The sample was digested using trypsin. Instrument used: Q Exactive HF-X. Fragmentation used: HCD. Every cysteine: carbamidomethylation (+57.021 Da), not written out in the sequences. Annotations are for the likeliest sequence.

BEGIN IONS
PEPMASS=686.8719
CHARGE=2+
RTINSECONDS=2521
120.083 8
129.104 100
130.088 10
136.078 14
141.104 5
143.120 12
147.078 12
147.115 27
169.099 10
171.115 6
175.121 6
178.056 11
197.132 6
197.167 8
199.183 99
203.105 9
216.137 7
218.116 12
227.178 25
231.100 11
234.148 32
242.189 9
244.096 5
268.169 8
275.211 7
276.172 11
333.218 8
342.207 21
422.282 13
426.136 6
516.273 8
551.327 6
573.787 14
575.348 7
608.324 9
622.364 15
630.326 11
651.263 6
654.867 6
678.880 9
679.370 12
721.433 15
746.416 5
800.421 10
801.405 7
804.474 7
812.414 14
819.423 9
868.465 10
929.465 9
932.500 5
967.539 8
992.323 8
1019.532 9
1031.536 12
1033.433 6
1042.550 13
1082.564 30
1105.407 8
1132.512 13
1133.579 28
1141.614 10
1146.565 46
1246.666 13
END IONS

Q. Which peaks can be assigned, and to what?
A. 120.083 -> imm. F, 129.104 -> y1-H2O, 130.088 -> y1-NH3, 136.078 -> imm. Y, 147.115 -> y1, 199.183 -> a2, 227.178 -> b2, 275.211 -> y2, 342.207 -> b3, 422.282 -> y3, 426.136 -> internal DYM(+15.99), 516.273 -> y8(2+), 551.327 -> y4, 573.787 -> y9(2+), 622.364 -> y5, 630.326 -> y10(2+), 654.867 -> p-CH4SO(2+), 721.433 -> y6, 804.474 -> y7-CH4SO, 868.465 -> y7, 967.539 -> y8-CH4SO, 1031.536 -> y8, 1082.564 -> y9-CH4SO, 1146.565 -> y9

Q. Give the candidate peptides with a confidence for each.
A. IIDYM(+15.99)VAEFKK
Confidence in the match: confident

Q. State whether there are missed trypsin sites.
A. 1 altogether: after K10.